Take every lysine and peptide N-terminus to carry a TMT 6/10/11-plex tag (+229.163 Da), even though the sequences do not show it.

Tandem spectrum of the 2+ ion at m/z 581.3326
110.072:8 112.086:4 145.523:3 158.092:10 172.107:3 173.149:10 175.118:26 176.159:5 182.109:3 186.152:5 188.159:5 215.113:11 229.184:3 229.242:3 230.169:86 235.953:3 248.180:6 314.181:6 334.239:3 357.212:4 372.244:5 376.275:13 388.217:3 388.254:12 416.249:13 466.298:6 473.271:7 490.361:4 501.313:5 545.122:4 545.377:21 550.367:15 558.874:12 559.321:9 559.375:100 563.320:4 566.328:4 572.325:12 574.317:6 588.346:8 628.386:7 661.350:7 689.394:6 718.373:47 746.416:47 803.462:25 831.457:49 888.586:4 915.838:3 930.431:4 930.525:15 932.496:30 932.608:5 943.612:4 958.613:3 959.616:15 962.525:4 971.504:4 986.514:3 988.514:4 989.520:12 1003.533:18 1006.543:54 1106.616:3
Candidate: WGTSGLVGR
Posterior probability: 0.99
Also possible: -
Elemental formula: C49[13C]4H85N14[15N]O14
Theoretical neutral mass: 1160.6505 Da
Precursor error: +0.1 ppm
Bonds covered: 8 of 8
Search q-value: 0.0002
Protein match: Myoferlin (MYOF, A0A8C0N0J5)
Stretches of unproven order: none
Interpreted peaks:
- 112.086: imm(R-NH3)
- 158.092: y1-NH3
- 175.118: y1
- 215.113: y2-NH3
- 230.169: cleaved tag
- 314.181: y3-NH3
- 357.212: int. SGLV
- 388.254: a1
- 416.249: b1
- 473.271: b2
- 501.313: y5
- 572.325: parent-H2O²⁺
- 574.317: b3
- 588.346: y6
- 661.350: b4
- 689.394: y7
- 718.373: b5
- 746.416: y8
- 803.462: a6
- 831.457: b6
- 930.525: b7

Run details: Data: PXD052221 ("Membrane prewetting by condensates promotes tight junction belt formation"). In terms of species, the sample is from Canis lupus familiaris. The sample: strain: MDCK-II. Protein digestion was performed with trypsin. Instrument used: Orbitrap Fusion Lumos.